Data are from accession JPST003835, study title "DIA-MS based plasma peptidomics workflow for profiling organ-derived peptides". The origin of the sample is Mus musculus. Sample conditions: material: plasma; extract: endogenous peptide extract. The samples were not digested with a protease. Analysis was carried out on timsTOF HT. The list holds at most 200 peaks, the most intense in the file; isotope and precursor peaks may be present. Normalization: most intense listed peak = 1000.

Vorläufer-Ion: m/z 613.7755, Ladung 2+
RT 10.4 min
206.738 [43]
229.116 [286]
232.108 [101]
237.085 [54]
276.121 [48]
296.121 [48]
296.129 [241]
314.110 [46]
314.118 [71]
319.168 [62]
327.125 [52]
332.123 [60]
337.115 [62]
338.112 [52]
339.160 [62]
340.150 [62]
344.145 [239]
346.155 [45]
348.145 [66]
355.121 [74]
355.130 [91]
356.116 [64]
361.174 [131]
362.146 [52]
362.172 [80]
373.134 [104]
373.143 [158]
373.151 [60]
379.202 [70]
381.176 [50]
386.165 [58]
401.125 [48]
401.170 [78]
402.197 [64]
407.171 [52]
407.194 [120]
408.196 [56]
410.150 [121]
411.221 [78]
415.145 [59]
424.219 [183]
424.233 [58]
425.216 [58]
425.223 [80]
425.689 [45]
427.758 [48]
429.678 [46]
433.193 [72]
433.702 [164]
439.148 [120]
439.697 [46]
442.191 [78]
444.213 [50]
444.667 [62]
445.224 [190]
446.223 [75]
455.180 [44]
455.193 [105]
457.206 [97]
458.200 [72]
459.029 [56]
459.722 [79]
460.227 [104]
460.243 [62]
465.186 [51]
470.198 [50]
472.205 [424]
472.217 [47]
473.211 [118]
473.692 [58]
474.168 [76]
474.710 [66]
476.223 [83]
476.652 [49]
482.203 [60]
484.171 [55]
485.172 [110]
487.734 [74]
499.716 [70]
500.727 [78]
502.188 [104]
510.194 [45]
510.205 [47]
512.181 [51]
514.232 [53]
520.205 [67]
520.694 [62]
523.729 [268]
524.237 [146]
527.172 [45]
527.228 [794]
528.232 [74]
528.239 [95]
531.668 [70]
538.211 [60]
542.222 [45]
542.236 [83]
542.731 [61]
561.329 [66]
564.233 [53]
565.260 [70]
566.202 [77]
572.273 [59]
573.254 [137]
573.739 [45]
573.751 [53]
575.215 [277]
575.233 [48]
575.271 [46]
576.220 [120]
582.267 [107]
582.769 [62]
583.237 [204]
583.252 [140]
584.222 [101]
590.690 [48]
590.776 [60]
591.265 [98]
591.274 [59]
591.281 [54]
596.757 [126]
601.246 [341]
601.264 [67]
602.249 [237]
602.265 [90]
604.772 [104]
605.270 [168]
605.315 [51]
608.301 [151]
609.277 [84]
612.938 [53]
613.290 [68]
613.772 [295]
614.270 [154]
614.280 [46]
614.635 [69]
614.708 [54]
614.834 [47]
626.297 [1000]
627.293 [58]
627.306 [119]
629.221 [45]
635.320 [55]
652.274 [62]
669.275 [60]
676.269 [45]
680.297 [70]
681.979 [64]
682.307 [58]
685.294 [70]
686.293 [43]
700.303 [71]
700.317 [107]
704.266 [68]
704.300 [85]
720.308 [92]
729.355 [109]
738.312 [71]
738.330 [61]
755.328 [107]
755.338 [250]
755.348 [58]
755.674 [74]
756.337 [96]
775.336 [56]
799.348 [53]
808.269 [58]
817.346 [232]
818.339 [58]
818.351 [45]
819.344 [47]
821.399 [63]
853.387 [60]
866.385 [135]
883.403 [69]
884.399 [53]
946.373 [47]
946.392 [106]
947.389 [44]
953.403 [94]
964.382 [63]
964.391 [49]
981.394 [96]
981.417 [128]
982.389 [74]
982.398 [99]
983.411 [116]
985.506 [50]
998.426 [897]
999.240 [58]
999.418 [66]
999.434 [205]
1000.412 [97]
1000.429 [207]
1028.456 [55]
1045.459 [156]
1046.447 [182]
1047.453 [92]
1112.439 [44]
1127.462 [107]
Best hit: VEDQEVCKNY [near certain]
Elemental formula: C51H79N13O20S
Monoisotopic mass: 1225.5285 Da
Mass error: +6.5 ppm
Explained intensity: 42%
Protein: Albumin (Alb, P07724)
Observed mass: 1225.536 Da
Stretches of unproven order: none
Fragment assignments: 229.116 [b2]; 296.121 [y2]; 344.145 [b3]; 346.155 [int CKN]; 373.134 [int EDQ]; 407.194 [y3-NH3]; 408.196 [y3-NH3 iso1]; 424.219 [y3]; 425.223 [y3 iso1]; 433.193 [y7-H2O^2+]; 444.213 [a4]; 445.224 [int VCKN]; 446.223 [int VCKN iso1]; 455.180 [b4-NH3]; 457.206 [b8-H2O^2+]; 472.205 [b4]; 473.211 [b4 iso1]; 499.716 [y8^2+]; 510.205 [y4-NH3]; 514.232 [b9-H2O^2+]; 527.228 [y4]; 528.232 [y4 iso1]; 564.233 [y9^2+]; 573.254 [a5]; 583.237 [b5-H2O]; 584.222 [b5-NH3]; 601.246 [b5]; 602.249 [b5 iso1]; 604.772 [precursor-H2O^2+]; 613.772 [precursor^2+]; 614.270 [precursor^2+ iso1]; 614.280 [precursor^2+ iso1]; 626.297 [y5]; 682.307 [b6-H2O]; 700.317 [b6]; 738.312 [y6-NH3]; 755.338 [y6]; 756.337 [y6 iso1]; 883.403 [y7]; 884.399 [y7 iso1]; 981.394 [y8-NH3]; 982.389 [y8-NH3 iso1]; 982.398 [y8-NH3 iso1]; 998.426 [y8]; 999.434 [y8 iso1]; 1000.429 [y8 iso2]; 1045.459 [b9]; 1127.462 [y9]